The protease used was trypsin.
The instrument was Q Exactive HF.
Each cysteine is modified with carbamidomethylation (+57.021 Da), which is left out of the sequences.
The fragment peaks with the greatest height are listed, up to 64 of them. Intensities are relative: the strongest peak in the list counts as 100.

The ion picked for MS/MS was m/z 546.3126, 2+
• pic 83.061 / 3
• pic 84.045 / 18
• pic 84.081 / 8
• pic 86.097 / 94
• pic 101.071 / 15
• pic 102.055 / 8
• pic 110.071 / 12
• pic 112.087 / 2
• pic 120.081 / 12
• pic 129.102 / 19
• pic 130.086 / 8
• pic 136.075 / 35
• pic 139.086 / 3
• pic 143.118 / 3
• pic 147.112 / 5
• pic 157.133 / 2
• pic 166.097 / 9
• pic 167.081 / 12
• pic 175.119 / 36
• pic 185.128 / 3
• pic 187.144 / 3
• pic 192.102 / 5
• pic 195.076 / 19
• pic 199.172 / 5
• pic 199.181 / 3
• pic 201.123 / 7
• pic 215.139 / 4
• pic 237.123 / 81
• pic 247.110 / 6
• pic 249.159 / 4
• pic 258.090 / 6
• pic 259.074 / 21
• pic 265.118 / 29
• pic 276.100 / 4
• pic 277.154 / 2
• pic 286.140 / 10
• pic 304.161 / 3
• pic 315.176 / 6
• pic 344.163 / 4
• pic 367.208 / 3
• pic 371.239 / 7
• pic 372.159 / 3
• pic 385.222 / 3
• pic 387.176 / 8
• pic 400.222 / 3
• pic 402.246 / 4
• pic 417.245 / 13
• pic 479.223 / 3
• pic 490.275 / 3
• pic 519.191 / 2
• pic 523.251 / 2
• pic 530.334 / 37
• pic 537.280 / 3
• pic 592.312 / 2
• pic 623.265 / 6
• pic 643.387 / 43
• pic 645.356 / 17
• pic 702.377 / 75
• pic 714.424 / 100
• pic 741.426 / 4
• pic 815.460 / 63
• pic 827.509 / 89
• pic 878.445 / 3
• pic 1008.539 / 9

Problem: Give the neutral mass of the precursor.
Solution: First m/z − 1.00728, then × 2: 1090.611 Da.

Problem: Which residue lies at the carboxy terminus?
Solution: Arginine, written R.

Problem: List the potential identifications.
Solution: TYIALQQVR
ID confidence: 0.99

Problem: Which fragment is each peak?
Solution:
714.424  y_6
86.097  immonium L/I
827.509  y_7
237.123  a_2
643.387  y_5
175.119  y_1
136.075  immonium Y
265.118  b_2
84.045  immonium Q-NH3
101.071  immonium Q
247.110  b_2-H2O
402.246  y_3
249.159  internal YI-CO
385.222  y_3-NH3
185.128  internal IA
112.087  immonium R-NH3
157.133  internal IA-CO
277.154  internal YI

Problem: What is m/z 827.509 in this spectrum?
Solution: Assignment for m/z 827.509: y_7, i.e. the last 7 residues (IALQQVR), charge 1+.

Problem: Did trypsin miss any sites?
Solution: Missed sites: 0.

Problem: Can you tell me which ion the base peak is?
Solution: m/z 714.424 represents y_6, namely the last 6 residues (ALQQVR), charge 1+.

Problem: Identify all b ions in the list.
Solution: b2.